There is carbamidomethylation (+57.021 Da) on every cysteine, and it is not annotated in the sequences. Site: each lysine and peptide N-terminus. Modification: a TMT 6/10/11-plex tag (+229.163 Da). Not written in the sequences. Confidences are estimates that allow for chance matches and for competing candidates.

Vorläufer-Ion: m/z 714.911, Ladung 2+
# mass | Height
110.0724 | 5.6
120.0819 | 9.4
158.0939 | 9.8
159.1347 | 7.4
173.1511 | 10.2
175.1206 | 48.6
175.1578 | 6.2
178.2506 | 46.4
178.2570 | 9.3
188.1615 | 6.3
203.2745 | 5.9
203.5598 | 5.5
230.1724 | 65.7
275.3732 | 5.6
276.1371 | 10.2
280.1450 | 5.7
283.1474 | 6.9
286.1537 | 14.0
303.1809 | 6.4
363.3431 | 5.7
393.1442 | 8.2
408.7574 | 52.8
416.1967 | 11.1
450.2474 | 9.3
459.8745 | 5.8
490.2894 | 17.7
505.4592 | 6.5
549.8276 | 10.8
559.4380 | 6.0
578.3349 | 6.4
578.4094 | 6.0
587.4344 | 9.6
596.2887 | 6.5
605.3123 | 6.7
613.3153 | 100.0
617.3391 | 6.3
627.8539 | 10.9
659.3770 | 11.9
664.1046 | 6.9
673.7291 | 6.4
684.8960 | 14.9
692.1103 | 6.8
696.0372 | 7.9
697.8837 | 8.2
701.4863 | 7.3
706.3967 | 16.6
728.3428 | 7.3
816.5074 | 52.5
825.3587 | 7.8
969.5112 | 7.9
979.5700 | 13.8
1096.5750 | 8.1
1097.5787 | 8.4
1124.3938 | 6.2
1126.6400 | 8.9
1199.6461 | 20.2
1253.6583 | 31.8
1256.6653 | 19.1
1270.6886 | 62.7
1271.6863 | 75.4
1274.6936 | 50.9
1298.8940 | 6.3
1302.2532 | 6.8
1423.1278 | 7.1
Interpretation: KNDYFQR, 99%
Modified residues: only the fixed ones
Theoretical neutral mass: 1427.7927 Da
Organism: Desulfitobacterium hafniense
Precursor neutral mass: 1427.807 Da
Assigned peaks: 120.0819 is imm(F) | 158.0939 is y1-NH3+ | 175.1206 is y1+ | 230.1724 is whole tag | 286.1537 is y2-NH3+ | 303.1809 is y2+ | 393.1442 is internal NDY | 450.2474 is y3+ | 490.2894 is b4++ | 559.4380 is a1+ | 587.4344 is b1+ | 596.2887 is y4-NH3+ | 613.3153 is y4+ | 627.8539 is b6++ | 706.3967 is p-NH3++ | 728.3428 is y5+ | 816.5074 is b3+ | 825.3587 is y6-NH3+ | 979.5700 is b4+ | 1126.6400 is b5+

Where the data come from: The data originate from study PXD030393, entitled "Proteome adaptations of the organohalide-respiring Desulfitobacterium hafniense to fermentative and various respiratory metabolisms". The analysed material came from Desulfitobacterium hafniense DCB-2. Protease: trypsin. Instrument: Orbitrap Fusion Lumos, HCD.